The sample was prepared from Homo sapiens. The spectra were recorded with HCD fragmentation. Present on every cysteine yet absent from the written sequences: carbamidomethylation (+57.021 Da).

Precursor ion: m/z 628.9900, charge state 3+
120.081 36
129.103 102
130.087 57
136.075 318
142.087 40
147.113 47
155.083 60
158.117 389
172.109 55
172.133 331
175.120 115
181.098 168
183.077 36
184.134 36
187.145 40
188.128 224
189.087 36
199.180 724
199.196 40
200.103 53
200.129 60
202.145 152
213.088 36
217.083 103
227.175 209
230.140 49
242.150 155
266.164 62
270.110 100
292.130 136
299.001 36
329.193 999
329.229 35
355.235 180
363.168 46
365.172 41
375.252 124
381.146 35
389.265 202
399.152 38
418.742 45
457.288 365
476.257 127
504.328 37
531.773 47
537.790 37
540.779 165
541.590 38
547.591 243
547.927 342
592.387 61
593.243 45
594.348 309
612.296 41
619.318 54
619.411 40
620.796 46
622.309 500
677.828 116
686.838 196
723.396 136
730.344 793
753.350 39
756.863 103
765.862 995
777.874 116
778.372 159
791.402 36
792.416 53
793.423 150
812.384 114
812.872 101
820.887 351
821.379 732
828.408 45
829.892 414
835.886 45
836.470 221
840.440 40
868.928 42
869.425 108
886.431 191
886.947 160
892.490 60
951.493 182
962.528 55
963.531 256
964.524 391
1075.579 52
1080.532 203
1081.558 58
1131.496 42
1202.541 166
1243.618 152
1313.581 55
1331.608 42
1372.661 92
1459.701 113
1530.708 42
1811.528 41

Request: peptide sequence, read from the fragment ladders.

From precursor m/z 628.9900 and charge 3+, the neutral mass comes to 1883.948 Da.

y series read C-terminus first; origin at water plus a proton (19.018):
y1 175.120: +156.102 = R
y3 329.193: +154.073 = possibly G + P
y4 457.288: +128.095 = K
y5 594.348: +137.060 = H
y6 723.396: +129.048 = E
y7 836.470: +113.074 = L/I
y8 951.493: +115.023 = D
y9 1080.532: +129.039 = E
y 1530.708: +450.176 = an open gap
Beyond the last y ion, up to the whole peptide (MH+): 354.25 = an open gap

Reading from the N-terminal end, the b series starts at a proton (1.007):
b2 227.175: +226.168 = possibly L/I + L/I
b3 355.235: +128.060 = Q

What the steps support is <226.168>Q<450.176>EDLEHK<154.073>R; they leave the rest open. L stands for leucine or isoleucine, which have the same mass.

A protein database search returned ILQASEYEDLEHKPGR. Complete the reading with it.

226.168 Da is IL, whose residues add up to 226.168.
450.176 Da is ASEY, whose residues add up to 450.175.
154.073 Da is PG, whose residues add up to 154.074.
The whole peptide comes to 1883.938 Da, against 1883.948 measured.

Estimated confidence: 0.99
Ions assigned:
329.193,y(3)
765.862,y(13)++
730.344,y(12)++
821.379,y(14)-NH3++
199.180,a(2)
622.309,y(10)++
829.892,y(14)++
457.288,y(4)
820.887,y(14)-H2O++
136.075,imm Y
594.348,y(5)
836.470,y(7)
227.175,b(2)
1080.532,y(9)
686.838,y(11)++
886.431,y(15)++
951.493,y(8)
355.235,b(3)
540.779,y(9)++
242.150,internal-LQ
1243.618,y(10)
723.396,y(6)
476.257,y(8)++
677.828,y(11)-H2O++
175.120,y(1)
1459.701,y(12)
217.083,internal-SE
756.863,y(13)-H2O++
1372.661,y(11)
266.164,internal-HK
155.083,internal-PG
172.109,internal-QA-CO
200.103,internal-QA
531.773,y(9)-H2O++
418.742,y(7)++
1530.708,y(13)
189.087,internal-SE-CO